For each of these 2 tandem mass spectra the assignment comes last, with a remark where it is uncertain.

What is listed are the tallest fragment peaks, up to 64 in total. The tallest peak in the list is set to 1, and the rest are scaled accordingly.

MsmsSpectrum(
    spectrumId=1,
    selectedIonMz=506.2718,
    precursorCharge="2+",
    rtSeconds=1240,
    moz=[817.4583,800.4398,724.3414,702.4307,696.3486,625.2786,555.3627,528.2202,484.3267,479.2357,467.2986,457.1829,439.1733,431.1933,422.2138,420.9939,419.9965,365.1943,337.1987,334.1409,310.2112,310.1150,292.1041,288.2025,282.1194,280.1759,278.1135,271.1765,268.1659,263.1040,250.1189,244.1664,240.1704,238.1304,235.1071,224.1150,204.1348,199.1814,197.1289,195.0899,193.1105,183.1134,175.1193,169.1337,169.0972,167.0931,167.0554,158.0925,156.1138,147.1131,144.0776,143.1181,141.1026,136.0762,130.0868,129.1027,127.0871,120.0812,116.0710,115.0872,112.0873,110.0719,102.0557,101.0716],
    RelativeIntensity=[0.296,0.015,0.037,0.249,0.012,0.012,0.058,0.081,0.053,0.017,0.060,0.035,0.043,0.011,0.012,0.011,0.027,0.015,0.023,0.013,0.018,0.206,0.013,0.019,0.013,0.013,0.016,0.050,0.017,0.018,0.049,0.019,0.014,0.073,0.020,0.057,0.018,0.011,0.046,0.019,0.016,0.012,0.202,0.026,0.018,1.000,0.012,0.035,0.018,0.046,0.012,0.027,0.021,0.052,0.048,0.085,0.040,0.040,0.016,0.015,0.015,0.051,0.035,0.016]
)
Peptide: [+57.0215]-HDFAPVLR (55%); alternatively H[+57.0215]DFAPVLR (35%)
Fragment ions (top candidate): y1 175.1193, y2 288.2025, y4 484.3267, y5 555.3627, y6 702.4307, y7 817.4583, b1 195.0899, b2 310.1150, b3 457.1829, b4 528.2202, b5 625.2786, b6 724.3414, y1-NH3 158.0925, y2-NH3 271.1765, y4-NH3 467.2986, y7-NH3 800.4398, b2-H2O 292.1041, b3-H2O 439.1733, a1 167.0931, a2 282.1194, a6 696.3486, int(AP-CO) 141.1026, int(AP) 169.0972, int(PV-CO) 169.1337, int(PV) 197.1289, int(DF-CO) 235.1071, int(DF) 263.1040, int(APV) 268.1659, int(PVL) 310.2112, int(DFA) 334.1409, int(DFAP) 431.1933, imm. H 110.0719, imm. R-NH3 112.0873, imm. F 120.0812

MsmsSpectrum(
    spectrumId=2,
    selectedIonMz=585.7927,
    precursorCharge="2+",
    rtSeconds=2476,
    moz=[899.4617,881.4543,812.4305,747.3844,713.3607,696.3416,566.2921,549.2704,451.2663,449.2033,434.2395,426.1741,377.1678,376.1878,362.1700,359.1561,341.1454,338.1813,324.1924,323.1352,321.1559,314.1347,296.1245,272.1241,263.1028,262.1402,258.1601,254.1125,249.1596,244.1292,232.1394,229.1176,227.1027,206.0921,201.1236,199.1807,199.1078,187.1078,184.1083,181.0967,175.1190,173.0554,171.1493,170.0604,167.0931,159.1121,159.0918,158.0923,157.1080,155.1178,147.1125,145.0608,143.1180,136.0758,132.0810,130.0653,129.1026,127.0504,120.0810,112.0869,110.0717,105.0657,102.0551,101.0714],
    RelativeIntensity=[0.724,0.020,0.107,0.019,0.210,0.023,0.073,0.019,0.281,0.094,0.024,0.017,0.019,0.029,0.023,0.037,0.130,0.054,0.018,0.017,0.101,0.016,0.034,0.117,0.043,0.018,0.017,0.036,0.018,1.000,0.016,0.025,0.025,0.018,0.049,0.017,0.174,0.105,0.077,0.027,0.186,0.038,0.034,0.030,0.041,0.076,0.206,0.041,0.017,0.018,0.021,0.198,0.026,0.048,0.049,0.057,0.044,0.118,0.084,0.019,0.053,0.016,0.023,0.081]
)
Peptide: [+57.0215]-DVSVFDIYR (80%); alternatively D[+57.0215]VSVFDIYR (5%)
Fragment ions (top candidate): y1 175.1190, y2 338.1813, y3 451.2663, y4 566.2921, y5 713.3607, y6 812.4305, y7 899.4617, b1 173.0554, b2 272.1241, b3 359.1561, y1-H2O 157.1080, y1-NH3 158.0923, y2-NH3 321.1559, y3-NH3 434.2395, y4-NH3 549.2704, y5-NH3 696.3416, y7-H2O 881.4543, b2-H2O 254.1125, b3-H2O 341.1454, a1 145.0608, a2 244.1292, int(VS-CO) 159.1121, int(VS) 187.1078, int(DI-CO) 201.1236, int(DI) 229.1176, int(FD) 263.1028, int(VFD) 362.1700, int(FDI) 376.1878, int(SVFD) 449.2033, imm. R-NH3 112.0869, imm. F 120.0810, imm. Y 136.0758

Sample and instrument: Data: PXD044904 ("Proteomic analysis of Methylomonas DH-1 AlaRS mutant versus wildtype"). Sample: Methylomonas sp. Sample conditions: strain: DH-1; material: cells; medium: nitrate mineral salts medium with 20% methane. enzyme=trypsin. Fragmentation was carried out by HCD, with Q Exactive Plus as the instrument.